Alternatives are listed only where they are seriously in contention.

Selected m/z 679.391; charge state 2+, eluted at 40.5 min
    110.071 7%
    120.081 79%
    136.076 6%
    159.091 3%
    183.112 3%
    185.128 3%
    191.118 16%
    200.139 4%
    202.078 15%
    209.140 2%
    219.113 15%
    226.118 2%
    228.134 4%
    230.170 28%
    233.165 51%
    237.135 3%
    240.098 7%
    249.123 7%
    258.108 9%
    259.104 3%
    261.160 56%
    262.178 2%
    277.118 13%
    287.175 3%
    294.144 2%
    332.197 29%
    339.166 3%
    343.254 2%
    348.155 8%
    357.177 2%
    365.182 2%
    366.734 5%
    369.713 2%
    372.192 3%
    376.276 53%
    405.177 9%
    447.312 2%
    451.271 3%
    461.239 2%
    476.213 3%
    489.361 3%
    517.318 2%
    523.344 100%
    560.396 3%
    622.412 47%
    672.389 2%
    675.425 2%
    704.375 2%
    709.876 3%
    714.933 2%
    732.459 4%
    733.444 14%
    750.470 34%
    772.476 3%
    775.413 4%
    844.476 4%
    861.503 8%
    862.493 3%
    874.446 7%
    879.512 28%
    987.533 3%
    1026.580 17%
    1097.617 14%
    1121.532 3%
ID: FLAFEQVFK(tmt) (prob. 99%)
Neutral mass: 1356.767 Da
Labelled peaks: imm. F = 120.08, int. LA = 185.13, int. AF-CO = 191.12, int. QV-CO = 200.14, int. AF = 219.11, int. QV = 228.13, cleaved tag = 230.17, a2 = 233.17, int. EQ-H2O = 240.10, int. FE-CO = 249.12, int. EQ = 258.11, b2 = 261.16, int. FE = 277.12, b3 = 332.20, int. EQV-H2O = 339.17, int. AFE = 348.16, int. EQV = 357.18, y1 = 376.28, int. FEQ = 405.18, int. LAFE = 461.24, int. AFEQ = 476.21, y2 = 523.34, y3 = 622.41, y4-H2O = 732.46, y4-NH3 = 733.44, y4 = 750.47, y5-H2O = 861.50, y5-NH3 = 862.49, y5 = 879.51, y6 = 1026.58, y7 = 1097.62

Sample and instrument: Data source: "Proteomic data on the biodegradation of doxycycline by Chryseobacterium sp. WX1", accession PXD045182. The sample was prepared from Chryseobacterium sp. P567. Conditions of this sample: strain: WX1; material: cells; time: 24 h; medium: doxycycline degradation medium. Cleaved with trypsin. These are HCD spectra acquired on Orbitrap Exploris 480.